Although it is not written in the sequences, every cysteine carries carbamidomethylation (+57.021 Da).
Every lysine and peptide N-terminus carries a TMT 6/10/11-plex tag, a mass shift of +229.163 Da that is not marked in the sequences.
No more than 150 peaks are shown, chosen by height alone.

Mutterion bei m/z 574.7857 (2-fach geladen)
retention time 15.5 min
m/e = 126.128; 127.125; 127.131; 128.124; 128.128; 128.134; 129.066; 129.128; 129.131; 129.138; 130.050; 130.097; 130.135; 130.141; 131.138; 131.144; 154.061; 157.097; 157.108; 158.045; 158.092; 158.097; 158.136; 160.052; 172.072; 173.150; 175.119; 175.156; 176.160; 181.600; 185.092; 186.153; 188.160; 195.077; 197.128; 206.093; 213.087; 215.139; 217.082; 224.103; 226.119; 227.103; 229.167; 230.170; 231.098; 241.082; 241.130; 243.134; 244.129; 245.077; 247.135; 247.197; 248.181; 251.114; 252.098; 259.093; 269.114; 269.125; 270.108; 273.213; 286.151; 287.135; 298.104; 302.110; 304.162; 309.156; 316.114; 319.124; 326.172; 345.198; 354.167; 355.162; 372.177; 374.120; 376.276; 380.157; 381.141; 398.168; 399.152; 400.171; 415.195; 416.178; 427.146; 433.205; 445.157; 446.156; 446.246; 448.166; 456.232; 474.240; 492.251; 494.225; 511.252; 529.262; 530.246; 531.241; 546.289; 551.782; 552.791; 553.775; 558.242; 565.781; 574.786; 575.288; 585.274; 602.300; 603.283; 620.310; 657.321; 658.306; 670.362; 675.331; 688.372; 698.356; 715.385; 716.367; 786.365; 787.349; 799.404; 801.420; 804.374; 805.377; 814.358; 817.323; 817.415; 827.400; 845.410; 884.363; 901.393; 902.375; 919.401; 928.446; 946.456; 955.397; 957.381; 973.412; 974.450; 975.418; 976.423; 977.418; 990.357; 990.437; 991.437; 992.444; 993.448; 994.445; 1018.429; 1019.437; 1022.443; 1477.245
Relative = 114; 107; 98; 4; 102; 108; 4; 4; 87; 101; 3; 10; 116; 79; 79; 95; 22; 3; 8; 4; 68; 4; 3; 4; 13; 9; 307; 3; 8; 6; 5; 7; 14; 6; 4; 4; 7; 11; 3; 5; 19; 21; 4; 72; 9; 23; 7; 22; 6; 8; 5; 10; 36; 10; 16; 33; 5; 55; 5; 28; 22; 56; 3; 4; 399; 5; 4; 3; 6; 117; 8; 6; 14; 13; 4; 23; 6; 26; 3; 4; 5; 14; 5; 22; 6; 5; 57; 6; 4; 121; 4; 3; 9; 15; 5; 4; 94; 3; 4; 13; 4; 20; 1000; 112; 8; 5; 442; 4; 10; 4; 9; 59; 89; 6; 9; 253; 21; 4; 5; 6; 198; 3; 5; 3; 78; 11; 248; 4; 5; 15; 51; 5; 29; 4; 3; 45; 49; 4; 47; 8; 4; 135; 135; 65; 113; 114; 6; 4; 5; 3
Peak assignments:
- y(1) +R, 175.12
- y(2) +E, 304.16
- y(3) +E, 433.21
- y(4) +L, 546.29
- y(5) +E, 675.33
- y(6) +E, 804.37
- b(1) +D, 345.20
- b(2) +E, 474.24
- b(3) +E, 603.28
- b(4) +L, 716.37
- b(5) +E, 845.41
- b(6) +E, 974.45
- y(1)-H2O, 157.11
- y(1)-NH3, 158.09
- y(2)-H2O, 286.15
- y(2)-NH3, 287.14
- y(3)-H2O, 415.20
- y(3)-NH3, 416.18
- y(4)-NH3, 529.26
- y(5)-H2O, 657.32
- y(5)-NH3, 658.31
- y(6)-H2O, 786.37
- y(6)-NH3, 787.35
- b(2)-H2O, 456.23
- b(3)-H2O, 585.27
- b(4)-H2O, 698.36
- b(5)-H2O, 827.40
- a(2), 446.25
- a(4), 688.37
- a(5), 817.42
- a(6), 946.46
- precursor-H2O++, 565.78
- precursor++, 574.79
- internal EL-CO, 215.14
- internal EE-CO, 231.10
- internal EE-H2O, 241.08
- internal EL, 243.13
- internal EE, 259.09
- internal EEL-H2O, 354.17
- internal EEL, 372.18
- intact tag, 230.17
- reporter ion, 126.13
- reporter ion, 127.13
- reporter ion, 127.13
- reporter ion, 128.12
- reporter ion, 128.13
- reporter ion, 128.13
- reporter ion, 129.13
- reporter ion, 129.13
- reporter ion, 129.14
- reporter ion, 130.14
- reporter ion, 130.14
- reporter ion, 131.14
- reporter ion, 131.14
- precursor++ isotope, 575.29
- y(6) isotope, 805.38
Ranking:
1) DEELEER (high, 99%)
PTMs: only the fixed ones
Formula: C44[13C]4H78N11[15N]O20
Error: +0.7 ppm
Backbone bonds with an ion: 6 of 6

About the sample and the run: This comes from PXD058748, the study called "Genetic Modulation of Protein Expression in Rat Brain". Sample organism: Rattus norvegicus. Conditions of this sample: material: whole brain. Digested with trypsin. The peptide ions were fragmented by HCD; the mass spectrometer was Orbitrap Fusion.